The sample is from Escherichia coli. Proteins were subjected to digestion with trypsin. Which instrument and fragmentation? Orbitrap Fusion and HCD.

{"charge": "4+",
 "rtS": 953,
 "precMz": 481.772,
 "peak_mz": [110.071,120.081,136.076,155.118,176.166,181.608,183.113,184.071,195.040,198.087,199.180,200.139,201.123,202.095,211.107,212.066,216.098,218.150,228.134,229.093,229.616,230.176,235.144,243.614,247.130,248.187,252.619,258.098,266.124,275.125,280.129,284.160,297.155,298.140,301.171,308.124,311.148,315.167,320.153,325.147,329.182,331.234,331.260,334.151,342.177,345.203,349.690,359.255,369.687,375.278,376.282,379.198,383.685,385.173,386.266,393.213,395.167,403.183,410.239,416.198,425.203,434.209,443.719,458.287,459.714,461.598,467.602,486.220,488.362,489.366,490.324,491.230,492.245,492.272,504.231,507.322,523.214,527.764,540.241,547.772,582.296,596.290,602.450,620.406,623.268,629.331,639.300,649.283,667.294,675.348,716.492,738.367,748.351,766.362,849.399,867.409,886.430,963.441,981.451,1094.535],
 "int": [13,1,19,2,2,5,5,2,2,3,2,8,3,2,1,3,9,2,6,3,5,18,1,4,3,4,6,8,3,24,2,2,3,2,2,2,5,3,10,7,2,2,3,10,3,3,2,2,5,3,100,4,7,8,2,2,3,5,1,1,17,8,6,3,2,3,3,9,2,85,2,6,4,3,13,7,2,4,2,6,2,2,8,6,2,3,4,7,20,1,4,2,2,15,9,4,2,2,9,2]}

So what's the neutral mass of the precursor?
Subtract 1.00728 from the m/z and multiply the result by 4: 1923.059 Da.

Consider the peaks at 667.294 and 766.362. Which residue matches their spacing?
The gap is 99.068, which matches valine (V), residue mass 99.068.

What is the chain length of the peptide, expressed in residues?
A total of 14 residues.

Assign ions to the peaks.
- y3, 602.450
- y4, 716.492
- b2, 275.125
- b3, 403.183
- b3(2+), 202.095
- b4, 504.231
- b4(2+), 252.619
- b5, 667.294
- b5(2+), 334.151
- b6, 766.362
- b6(2+), 383.685
- b7, 867.409
- b7(2+), 434.209
- b8, 981.451
- b8(2+), 491.230
- b9, 1094.535
- b9(2+), 547.772
- b3-H2O, 385.173
- b4-H2O, 486.220
- b4-H2O(2+), 243.614
- b5-H2O, 649.283
- b5-H2O(2+), 325.147
- b6-H2O, 748.351
- b7-H2O, 849.399
- b7-H2O(2+), 425.203
- b8-H2O, 963.441
- a2, 247.130
- a5, 639.300
- a6, 738.367
- int VT-H2O, 183.113
- int TN-H2O, 198.087
- int NL-CO, 200.139
- int VT, 201.123
- int TN, 216.098
- int NL, 228.134
- int NN, 229.093
- int HQ, 266.124
- int VTN-H2O, 297.155
- int VTN, 315.167
- int TNL, 329.182
- int NLN, 342.177
- int QTYV, 492.245
- immonium H, 110.071
- immonium Y, 136.076

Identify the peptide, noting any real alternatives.
HHQTYVTNLNNLIK(tmt), probability 99%

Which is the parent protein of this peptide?
Superoxide dismutase [Fe] (sodB, P0AGD5), residues 31 to 44.

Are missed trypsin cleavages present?
None present.

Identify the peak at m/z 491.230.
Identity of m/z 491.230: b8(2+) - the first 8 residues (HHQTYVTN), charge 2+.